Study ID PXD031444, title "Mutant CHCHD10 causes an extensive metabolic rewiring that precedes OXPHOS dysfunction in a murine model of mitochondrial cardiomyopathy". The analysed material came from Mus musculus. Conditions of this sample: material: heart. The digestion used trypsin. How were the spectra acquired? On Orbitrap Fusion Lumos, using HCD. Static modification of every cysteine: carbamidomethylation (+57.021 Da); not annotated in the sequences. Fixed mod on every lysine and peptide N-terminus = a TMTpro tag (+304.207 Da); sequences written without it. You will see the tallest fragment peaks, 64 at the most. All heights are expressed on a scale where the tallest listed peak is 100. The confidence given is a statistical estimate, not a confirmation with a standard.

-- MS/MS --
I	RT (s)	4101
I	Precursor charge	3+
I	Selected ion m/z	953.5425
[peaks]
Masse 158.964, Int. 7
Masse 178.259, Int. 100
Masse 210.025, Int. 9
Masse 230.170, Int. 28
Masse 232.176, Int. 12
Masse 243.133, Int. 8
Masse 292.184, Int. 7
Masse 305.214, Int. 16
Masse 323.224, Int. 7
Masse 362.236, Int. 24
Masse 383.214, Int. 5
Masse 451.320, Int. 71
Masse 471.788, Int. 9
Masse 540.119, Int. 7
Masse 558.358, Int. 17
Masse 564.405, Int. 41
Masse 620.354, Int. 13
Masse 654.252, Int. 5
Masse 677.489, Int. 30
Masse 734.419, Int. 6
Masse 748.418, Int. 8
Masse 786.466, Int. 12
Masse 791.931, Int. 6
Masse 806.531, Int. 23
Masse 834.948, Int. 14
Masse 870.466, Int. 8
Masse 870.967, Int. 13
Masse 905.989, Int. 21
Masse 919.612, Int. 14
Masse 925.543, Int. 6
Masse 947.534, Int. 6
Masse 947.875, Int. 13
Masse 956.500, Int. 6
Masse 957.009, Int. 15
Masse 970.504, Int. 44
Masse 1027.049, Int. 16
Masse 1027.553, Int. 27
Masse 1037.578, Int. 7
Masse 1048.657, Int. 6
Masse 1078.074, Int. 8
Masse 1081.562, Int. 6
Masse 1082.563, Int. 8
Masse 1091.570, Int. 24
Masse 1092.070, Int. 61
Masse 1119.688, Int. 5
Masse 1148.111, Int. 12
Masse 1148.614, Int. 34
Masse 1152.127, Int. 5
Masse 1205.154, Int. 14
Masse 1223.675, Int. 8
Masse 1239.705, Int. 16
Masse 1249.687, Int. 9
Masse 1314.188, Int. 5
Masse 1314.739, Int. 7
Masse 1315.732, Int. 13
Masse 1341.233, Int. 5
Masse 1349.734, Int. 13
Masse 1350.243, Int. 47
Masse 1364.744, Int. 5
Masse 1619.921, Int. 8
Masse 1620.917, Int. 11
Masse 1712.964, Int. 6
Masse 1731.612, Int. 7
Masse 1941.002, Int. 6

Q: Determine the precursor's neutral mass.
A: Take the m/z, subtract 1.00728, multiply what remains by 3, and you get 2857.606 Da.

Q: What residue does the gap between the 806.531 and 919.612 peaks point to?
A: Gap of 113.081 observed, consistent with residue mass 113.084 for leucine or isoleucine (L/I).

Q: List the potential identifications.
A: GPVVERPAEPGTSSAAELELLK
Chance of being right: 99%

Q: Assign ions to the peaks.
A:
mz,ion
243.133,internal EL
305.214,tag ion
362.236,b1
451.320,y1
471.788,b6 2+
558.358,b3
564.405,y2
620.354,b9 2+
677.489,y3
786.466,b5
806.531,y4
834.948,b14 2+
870.466,b15 2+
870.967,b15 2+ 13C
905.989,b16 2+
919.612,y5
925.543,b6-NH3
947.534,p-H2O 3+
947.875,p-NH3 3+
970.504,b17 2+
1027.049,b18 2+
1027.553,b18 2+ 13C
1048.657,y6
1082.563,b19-H2O 2+
1091.570,b19 2+
1092.070,b19 2+ 13C
1119.688,y7
1148.111,b20 2+
1239.705,b9
1619.921,y13
1620.917,y13 13C

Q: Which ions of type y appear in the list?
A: y1, y2, y3, y4, y5, y6, y7 and y13.

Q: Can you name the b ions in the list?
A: b1, b3, b5, b6, b9, b14, b15, b16, b17, b18, b19 and b20.

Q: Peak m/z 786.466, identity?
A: mz=786.466; ion=b5; description=the first 5 residues (GPVVE), charge 1+

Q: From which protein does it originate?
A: Xaa-Arg dipeptidase (Pm20d2, A3KG59), residues 2 to 23.